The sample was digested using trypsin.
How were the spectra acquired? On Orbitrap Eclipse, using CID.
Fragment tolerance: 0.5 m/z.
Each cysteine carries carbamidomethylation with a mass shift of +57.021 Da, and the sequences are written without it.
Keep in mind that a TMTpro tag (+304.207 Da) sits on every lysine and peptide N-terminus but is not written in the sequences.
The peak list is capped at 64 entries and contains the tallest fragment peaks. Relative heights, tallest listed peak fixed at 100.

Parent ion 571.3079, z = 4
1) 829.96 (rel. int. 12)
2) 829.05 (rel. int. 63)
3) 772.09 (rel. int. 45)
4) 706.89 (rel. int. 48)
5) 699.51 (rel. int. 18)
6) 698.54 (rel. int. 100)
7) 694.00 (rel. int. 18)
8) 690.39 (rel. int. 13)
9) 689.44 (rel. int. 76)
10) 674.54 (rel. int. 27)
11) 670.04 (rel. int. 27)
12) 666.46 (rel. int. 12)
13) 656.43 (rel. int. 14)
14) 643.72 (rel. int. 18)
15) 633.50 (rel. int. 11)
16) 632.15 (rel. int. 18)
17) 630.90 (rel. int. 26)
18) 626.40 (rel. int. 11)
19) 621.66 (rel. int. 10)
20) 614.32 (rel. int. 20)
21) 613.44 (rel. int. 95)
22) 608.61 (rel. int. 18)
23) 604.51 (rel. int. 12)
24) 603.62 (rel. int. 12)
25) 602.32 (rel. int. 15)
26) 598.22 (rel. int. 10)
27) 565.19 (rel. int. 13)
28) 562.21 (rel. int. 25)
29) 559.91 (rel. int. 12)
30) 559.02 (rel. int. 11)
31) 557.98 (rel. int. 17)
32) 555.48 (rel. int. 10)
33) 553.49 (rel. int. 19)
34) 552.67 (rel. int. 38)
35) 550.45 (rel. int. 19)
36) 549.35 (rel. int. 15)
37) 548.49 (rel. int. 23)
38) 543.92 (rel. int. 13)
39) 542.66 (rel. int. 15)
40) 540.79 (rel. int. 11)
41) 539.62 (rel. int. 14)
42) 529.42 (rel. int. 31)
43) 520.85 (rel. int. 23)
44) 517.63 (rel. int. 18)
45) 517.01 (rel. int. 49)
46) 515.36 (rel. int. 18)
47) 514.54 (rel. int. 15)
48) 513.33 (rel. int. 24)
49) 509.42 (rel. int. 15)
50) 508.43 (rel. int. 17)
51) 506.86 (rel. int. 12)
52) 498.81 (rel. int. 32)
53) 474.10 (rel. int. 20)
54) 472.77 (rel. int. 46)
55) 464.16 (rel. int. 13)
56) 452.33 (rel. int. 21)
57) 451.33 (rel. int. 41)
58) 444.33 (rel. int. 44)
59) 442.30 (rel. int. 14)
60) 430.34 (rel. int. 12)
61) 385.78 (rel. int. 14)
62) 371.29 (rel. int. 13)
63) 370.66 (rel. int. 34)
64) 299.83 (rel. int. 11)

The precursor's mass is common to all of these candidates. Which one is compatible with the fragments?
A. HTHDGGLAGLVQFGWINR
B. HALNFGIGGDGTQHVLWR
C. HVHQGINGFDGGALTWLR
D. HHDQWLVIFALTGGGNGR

The answer is B.

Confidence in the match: very high, 99%
Marked peaks: y3 474.10, y8^2+ 498.81, y11^2+ 613.44, y12^2+ 670.04, y13^2+ 698.54, y14^2+ 772.09, y15^2+ 829.05, b1 442.30, b2 513.33, b3 626.40, b4^2+ 370.66, b5^2+ 444.33, b6^2+ 472.77, b7^2+ 529.42, b8^2+ 557.98